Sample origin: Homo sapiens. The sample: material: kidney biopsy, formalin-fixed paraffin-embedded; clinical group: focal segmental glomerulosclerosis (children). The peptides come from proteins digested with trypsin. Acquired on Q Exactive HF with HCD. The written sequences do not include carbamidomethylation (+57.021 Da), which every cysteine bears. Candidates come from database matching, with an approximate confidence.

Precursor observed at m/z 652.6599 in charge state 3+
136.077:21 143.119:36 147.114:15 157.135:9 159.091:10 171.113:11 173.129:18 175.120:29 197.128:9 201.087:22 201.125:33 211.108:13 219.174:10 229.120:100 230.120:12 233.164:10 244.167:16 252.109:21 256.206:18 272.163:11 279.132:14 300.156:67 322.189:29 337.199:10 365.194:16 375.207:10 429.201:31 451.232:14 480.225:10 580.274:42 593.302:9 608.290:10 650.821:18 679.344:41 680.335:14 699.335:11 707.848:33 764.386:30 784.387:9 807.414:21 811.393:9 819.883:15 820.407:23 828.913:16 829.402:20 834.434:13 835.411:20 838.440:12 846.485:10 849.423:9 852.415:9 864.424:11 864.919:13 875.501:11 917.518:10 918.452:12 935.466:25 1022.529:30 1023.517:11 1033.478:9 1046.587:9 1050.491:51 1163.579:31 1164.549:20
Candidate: [+27.9949]-SLAELGGHLDQQVEEFR
Probability: 90%
Alternatives: none
Mods: formylation on the N-terminus
Molecular formula: C84H130N24O30
Theoretical neutral mass: 1954.9385 Da
Precursor mass error: +9.9 ppm
Backbone bonds with an ion: 14 of 16
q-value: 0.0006
From protein: Apolipoprotein A-IV (APOA4, P06727)
Taxon: Homo sapiens
Residues whose order the peaks leave open: S1-L2
Peak labels: b2 at 229.120, b3 at 300.156, y8 at 1050.491, y4 at 580.274, y5 at 679.344, int LG-CO at 143.119, y12²⁺ at 707.848, a2 at 201.125, b4 at 429.201, y9 at 1163.579, y13²⁺ at 764.386, y2 at 322.189, y1 at 175.120, y7 at 935.466, int AE at 201.087, int GGH at 252.109, y6 at 807.414, y10²⁺ at 650.821, int LGGH at 365.194, y14²⁺ at 828.913, y3 at 451.232, b13-NH3²⁺ at 680.335, y15²⁺+i at 864.919, b2-H2O at 211.108, y12-NH3²⁺ at 699.335, a3 at 272.163, int LG at 171.113, y15²⁺ at 864.424, y8-NH3 at 1033.478